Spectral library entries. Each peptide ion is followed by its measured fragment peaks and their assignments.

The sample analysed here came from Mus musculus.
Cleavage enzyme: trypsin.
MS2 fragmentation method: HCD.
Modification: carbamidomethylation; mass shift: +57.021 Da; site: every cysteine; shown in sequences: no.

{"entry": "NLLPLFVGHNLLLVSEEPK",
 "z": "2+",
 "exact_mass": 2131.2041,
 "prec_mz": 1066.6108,
 "mz": [147.113, 183.114, 183.150, 185.165, 200.140, 204.135, 211.109, 211.144, 213.160, 226.155, 228.134, 230.077, 244.166, 258.145, 282.182, 286.140, 287.099, 323.209, 332.193, 341.219, 351.203, 355.199, 358.213, 372.188, 375.203, 377.203, 383.156, 400.183, 457.282, 482.224, 499.252, 563.283, 589.283, 651.362, 660.412, 676.368, 688.353, 747.455, 765.406, 791.421, 801.440, 878.490, 896.506, 914.526, 919.454, 953.554, 991.575, 1007.542, 1048.495, 1092.578, 1104.659, 1141.653, 1161.615, 1162.626, 1203.733, 1211.560, 1278.707, 1335.729, 1374.624, 1434.799, 1521.690, 1548.843, 1581.867, 1792.003],
 "I": [22, 8, 13, 37, 69, 7, 7, 22, 18, 12, 100, 21, 71, 9, 7, 11, 26, 9, 8, 50, 13, 16, 27, 7, 18, 26, 15, 22, 10, 7, 11, 29, 24, 7, 17, 19, 13, 13, 8, 15, 11, 11, 40, 7, 8, 7, 17, 7, 17, 7, 17, 14, 7, 8, 18, 27, 12, 37, 26, 17, 29, 17, 11, 41],
 "label": ["y1", "", "int LP-CO", "int LV-CO", "a2", "", "b2-NH3", "int LP", "int LV", "y2-H2O", "b2", "", "y2", "", "", "", "", "b3-H2O", "", "b3", "", "y3-H2O", "int PLF", "", "", "", "", "", "int PLFV", "", "", "", "y5", "int PLFVGH", "", "", "y6", "", "", "", "y7", "", "y16++", "y8", "", "", "b9", "", "", "", "", "y10", "", "", "", "", "y11", "y12", "", "y13", "", "", "y14", "y16"]}
Reliability: 0.98

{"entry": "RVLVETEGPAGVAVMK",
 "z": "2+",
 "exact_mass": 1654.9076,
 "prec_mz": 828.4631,
 "mz": [120.081, 129.103, 130.086, 136.076, 143.118, 147.113, 157.096, 171.113, 175.119, 226.119, 228.135, 237.089, 260.143, 261.155, 272.172, 278.154, 320.134, 369.259, 373.216, 377.222, 448.259, 468.331, 486.300, 491.273, 517.786, 526.791, 541.338, 546.297, 546.791, 555.301, 590.834, 595.830, 596.319, 597.372, 604.351, 604.836, 631.351, 640.355, 698.415, 799.458, 810.424, 812.415, 819.416, 819.953, 866.466, 884.483, 918.427, 974.447, 1024.584, 1052.574, 1059.544, 1087.525, 1109.596, 1172.564, 1180.670, 1208.666, 1224.570, 1251.705, 1279.703, 1331.720, 1350.781, 1378.771, 1481.810, 1509.817],
 "I": [12, 63, 32, 21, 13, 72, 6, 14, 18, 12, 8, 6, 14, 8, 7, 100, 6, 6, 6, 31, 38, 22, 6, 13, 10, 36, 6, 14, 7, 77, 15, 8, 6, 25, 11, 41, 7, 26, 6, 6, 6, 6, 18, 13, 6, 30, 6, 9, 8, 24, 5, 9, 84, 6, 28, 32, 6, 22, 70, 17, 51, 51, 15, 24],
 "label": ["", "y1-H2O", "y1-NH3", "", "int VA-CO", "y1", "int GV", "int VA", "", "int GPA", "int AGV", "", "y2-H2O", "", "", "y2", "", "b3", "", "y3", "y4", "b4", "", "b9++", "b10-H2O++", "b10++", "", "b11-H2O++", "b11-NH3++", "b11++", "", "b12-H2O++", "b12-NH3++", "b5", "y6", "b12++", "b13-H2O++", "b13++", "b6", "", "", "", "", "parent-NH3++", "b8-H2O", "b8", "", "", "a10", "b10", "y11", "", "b11", "", "a12", "b12", "", "a13", "b13", "", "a14", "b14", "y15-H2O", "b15"]}
Reliability: 0.99

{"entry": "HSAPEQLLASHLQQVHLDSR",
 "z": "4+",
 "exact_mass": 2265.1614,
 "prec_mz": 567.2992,
 "mz": [173.129, 175.119, 187.144, 197.103, 199.108, 199.181, 201.124, 223.155, 225.098, 227.102, 229.118, 248.114, 251.150, 260.114, 261.619, 262.151, 278.126, 296.135, 314.164, 325.648, 338.181, 355.162, 356.201, 377.178, 409.220, 411.555, 483.246, 490.262, 520.779, 522.232, 535.622, 539.258, 548.302, 565.309, 616.829, 627.321, 632.275, 636.300, 650.288, 660.343, 674.328, 675.331, 676.332, 695.863, 707.362, 726.389, 735.378, 736.406, 745.360, 752.405, 763.372, 808.948, 818.464, 848.452, 849.417, 854.449, 864.462, 876.453, 920.453, 932.473, 933.470, 965.481, 982.507, 1095.592],
 "I": [41, 20, 13, 9, 6, 8, 30, 8, 44, 10, 7, 14, 12, 6, 13, 100, 11, 44, 9, 11, 8, 18, 8, 13, 10, 7, 6, 19, 8, 30, 54, 8, 6, 6, 17, 40, 12, 11, 56, 16, 7, 13, 21, 20, 6, 18, 12, 11, 11, 18, 30, 7, 7, 9, 7, 20, 6, 8, 12, 10, 38, 9, 32, 25],
 "label": ["", "y1", "", "a2", "int PE-CO", "", "int LD-CO", "int HL-CO", "b2", "int PE", "int LD", "", "int HL", "", "b5++", "y2", "b3-H2O", "b3", "y5++", "b6++", "int SHL", "int PEQ", "", "y3", "int LASH", "y10+++", "y8-NH3++", "y4", "", "b5", "", "", "y9++", "", "y10++", "y5", "b6-H2O", "", "b6", "y11++", "", "", "", "y12++", "", "y6", "a7", "", "b7-H2O", "y13++", "b7", "y14++", "", "", "", "y7", "y15-NH3++", "b8", "", "", "", "y8-NH3", "y8", "y9"]}
Reliability: 0.99

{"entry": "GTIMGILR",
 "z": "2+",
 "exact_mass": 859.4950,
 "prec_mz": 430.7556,
 "mz": [63.436, 69.071, 70.066, 72.082, 74.061, 84.045, 84.081, 86.061, 86.097, 101.071, 102.055, 104.053, 110.072, 113.072, 115.087, 120.081, 129.102, 130.087, 131.082, 136.076, 141.066, 141.102, 143.118, 147.113, 158.093, 159.076, 159.092, 165.102, 169.134, 175.119, 176.107, 177.102, 183.149, 187.108, 187.145, 199.180, 201.123, 204.134, 211.144, 213.088, 217.083, 217.137, 221.129, 226.156, 234.145, 244.166, 246.181, 249.159, 254.149, 260.196, 271.176, 288.203, 300.170, 302.154, 326.171, 349.173, 401.287, 458.309, 501.316, 561.323, 585.361, 589.349, 614.399, 702.430],
 "I": [2, 3, 16, 10, 4, 4, 5, 2, 100, 3, 3, 2, 4, 3, 2, 34, 9, 3, 5, 18, 2, 8, 2, 8, 3, 4, 4, 4, 3, 14, 3, 4, 5, 2, 3, 4, 3, 4, 3, 3, 2, 5, 4, 2, 5, 2, 2, 7, 9, 2, 4, 3, 2, 3, 3, 3, 2, 18, 4, 2, 3, 19, 4, 3],
 "label": ["", "", "", "", "T immonium", "", "", "", "L/I immonium", "", "", "M immonium", "", "", "", "", "", "", "a2", "", "b2-H2O", "", "", "", "y1-NH3", "b2", "", "", "", "y1", "", "", "", "", "", "", "", "", "", "", "", "", "", "", "", "a3", "", "", "b3-H2O", "", "y2-NH3", "y2", "", "int IMG", "", "", "y3", "y4", "", "", "", "y5", "", "y6"]}
Reliability: 0.99

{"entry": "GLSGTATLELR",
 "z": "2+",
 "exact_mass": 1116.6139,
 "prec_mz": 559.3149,
 "mz": [84.045, 84.081, 86.097, 87.056, 97.148, 101.071, 102.055, 104.053, 110.072, 120.081, 129.066, 129.103, 130.087, 133.043, 136.076, 143.118, 147.113, 158.092, 169.134, 171.113, 173.129, 175.119, 187.144, 197.129, 199.181, 201.124, 215.139, 217.137, 219.114, 226.155, 227.176, 232.141, 243.134, 244.166, 251.151, 258.145, 272.172, 288.203, 299.137, 371.230, 393.228, 417.249, 428.262, 504.280, 517.259, 530.333, 557.304, 571.294, 575.317, 619.302, 631.381, 668.338, 674.386, 694.370, 702.420, 777.330, 797.379, 818.476, 860.479, 874.506, 890.527, 917.532, 929.498, 947.516],
 "I": [10, 15, 100, 4, 4, 9, 5, 5, 19, 21, 3, 27, 6, 3, 16, 44, 13, 3, 3, 17, 17, 15, 17, 7, 12, 13, 14, 6, 3, 5, 3, 11, 4, 27, 3, 3, 4, 8, 3, 3, 5, 5, 10, 3, 3, 5, 4, 3, 3, 3, 10, 3, 4, 5, 11, 12, 4, 4, 7, 4, 4, 3, 3, 11],
 "label": ["E-H2O immonium", "", "L/I immonium", "", "", "", "E immonium", "", "", "", "", "", "", "", "", "a2", "", "y1-NH3", "", "b2", "", "y1", "", "", "", "", "", "", "", "", "", "", "", "", "", "b3", "", "y2", "", "", "y7-H2O++", "y3", "", "", "", "y4", "", "", "", "", "y5", "", "", "", "y6", "", "", "", "y8", "", "", "", "y9-H2O", "y9"]}
Reliability: 0.99

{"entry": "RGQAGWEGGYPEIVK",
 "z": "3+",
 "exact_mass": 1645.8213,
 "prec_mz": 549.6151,
 "mz": [120.081, 129.103, 130.065, 130.086, 136.076, 143.118, 147.113, 157.134, 159.092, 170.060, 171.113, 173.129, 175.119, 185.128, 187.087, 193.097, 199.108, 201.123, 207.112, 219.116, 219.149, 226.119, 227.103, 240.134, 246.182, 247.144, 258.145, 293.184, 306.159, 314.670, 328.667, 340.187, 342.189, 355.224, 359.266, 385.230, 411.260, 413.227, 439.258, 442.248, 470.247, 471.243, 585.362, 588.312, 589.298, 590.280, 628.330, 655.289, 656.323, 709.437, 716.370, 757.370, 766.449, 783.339, 785.368, 805.446, 849.342, 853.491, 862.467, 871.419, 898.372, 899.407, 973.505, 991.506],
 "I": [44, 38, 44, 18, 100, 16, 29, 9, 65, 7, 12, 37, 17, 6, 17, 8, 8, 13, 7, 9, 24, 7, 35, 7, 9, 6, 7, 8, 20, 12, 5, 27, 10, 7, 9, 8, 6, 14, 7, 9, 78, 12, 59, 9, 7, 7, 35, 9, 53, 6, 10, 8, 6, 7, 14, 7, 9, 38, 39, 8, 15, 16, 7, 8],
 "label": ["", "y1-H2O", "", "y1-NH3", "Y immonium", "", "y1", "", "W immonium", "", "", "", "", "", "", "", "int PE-CO", "", "", "", "", "", "int PE", "", "y2", "", "", "y5++", "", "", "b6++", "int PEI", "b3", "", "y3", "a4", "", "b4", "int PEIV", "", "b5", "", "y5", "", "y10++", "", "a6", "", "b6", "", "", "a7", "", "", "b7", "y7", "", "", "y8", "a9", "", "b9", "y9-H2O", "y9"]}
Reliability: 0.99